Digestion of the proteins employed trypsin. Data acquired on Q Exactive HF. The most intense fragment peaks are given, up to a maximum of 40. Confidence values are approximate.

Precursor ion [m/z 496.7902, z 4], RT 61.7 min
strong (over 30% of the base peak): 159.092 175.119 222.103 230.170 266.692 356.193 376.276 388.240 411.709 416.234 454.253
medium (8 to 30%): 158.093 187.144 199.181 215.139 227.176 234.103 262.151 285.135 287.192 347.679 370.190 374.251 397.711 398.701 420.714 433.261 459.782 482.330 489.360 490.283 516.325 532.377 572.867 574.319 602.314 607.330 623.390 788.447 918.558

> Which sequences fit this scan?
(tmt)-GEWHTIILASDK(tmt)R
Estimated probability: 0.99

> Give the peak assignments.
| m/z | ion |
|---|---|
| 158.09 | y1-NH3 |
| 159.09 | Imm-W |
| 175.12 | y1 |
| 187.14 | int(TI-CO) |
| 199.18 | int(II-CO) |
| 215.14 | int(TI) |
| 227.18 | int(II) |
| 230.17 | tag ion |
| 266.69 | y2++ |
| 287.19 | b1 |
| 370.19 | b4++ |
| 388.24 | a2 |
| 411.71 | b5-H2O++ |
| 416.23 | b2 |
| 420.71 | b5++ |
| 459.78 | y6++ |
| 516.33 | y7++ |
| 532.38 | y2 |
| 572.87 | y8++ |
| 574.32 | a3 |
| 602.31 | b3 |
| 623.39 | y9++ |
| 788.45 | y5-NH3 |
| 918.56 | y6 |

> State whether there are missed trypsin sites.
Yes, 1: after K12.

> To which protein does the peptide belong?
Major urinary protein 11 (Mup11, P04938), residues 36 to 48; it is shared, with other genes numbering 15.

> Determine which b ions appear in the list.
b1, b2, b3, b4 and b5.